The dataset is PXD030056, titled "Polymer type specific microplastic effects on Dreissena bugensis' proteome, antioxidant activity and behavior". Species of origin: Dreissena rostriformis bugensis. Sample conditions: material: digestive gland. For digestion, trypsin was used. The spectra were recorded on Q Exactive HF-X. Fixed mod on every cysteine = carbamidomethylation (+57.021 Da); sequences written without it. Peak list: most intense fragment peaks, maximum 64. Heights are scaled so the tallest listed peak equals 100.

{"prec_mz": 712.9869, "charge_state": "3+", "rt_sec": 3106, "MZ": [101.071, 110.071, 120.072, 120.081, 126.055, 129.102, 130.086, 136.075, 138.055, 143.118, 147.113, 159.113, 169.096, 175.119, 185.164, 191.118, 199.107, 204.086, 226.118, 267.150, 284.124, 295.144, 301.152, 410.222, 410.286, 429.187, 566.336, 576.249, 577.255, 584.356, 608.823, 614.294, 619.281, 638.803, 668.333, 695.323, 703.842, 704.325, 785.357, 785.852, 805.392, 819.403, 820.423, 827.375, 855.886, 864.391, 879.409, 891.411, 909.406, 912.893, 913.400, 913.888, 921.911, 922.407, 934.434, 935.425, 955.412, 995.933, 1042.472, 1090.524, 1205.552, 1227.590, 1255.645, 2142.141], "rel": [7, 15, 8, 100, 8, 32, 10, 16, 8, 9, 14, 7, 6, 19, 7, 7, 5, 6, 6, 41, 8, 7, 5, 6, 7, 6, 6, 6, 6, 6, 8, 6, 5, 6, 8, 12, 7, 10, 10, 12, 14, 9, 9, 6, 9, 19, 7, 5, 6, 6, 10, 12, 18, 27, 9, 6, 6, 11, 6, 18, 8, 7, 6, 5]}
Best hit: FFDGTGGNNHGVEHYQTTR
Confidence in the match: 99%
Other candidates: none
Molecular formula: C92H129N29O31
Theoretical neutral mass: 2135.9409 Da
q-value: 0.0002
Protein: ubiquitinyl hydrolase 1 (DPMN_125927, A0A9D4GZ72)
Protein positions: 332-350
Peaks accounted for: 120.08 [F immonium], 267.15 [a2+], 922.41 [y17++ isotope], 864.39 [y16++], 175.12 [y1+], 921.91 [y17++], 1090.52 [y9+], 136.08 [Y immonium], 110.07 [H immonium], 805.39 [y6+], 785.85 [y14++ isotope], 785.36 [y14++], 913.40 [y17-NH3++], 934.43 [y7+], 855.89 [y16-NH3++], 668.33 [y5+], 101.07 [Q immonium], 1227.59 [y10+], 295.14 [b2+], 614.29 [y10++], 827.38 [y15-NH3++], 912.89 [y17-H2O++], 429.19 [internal HYQ]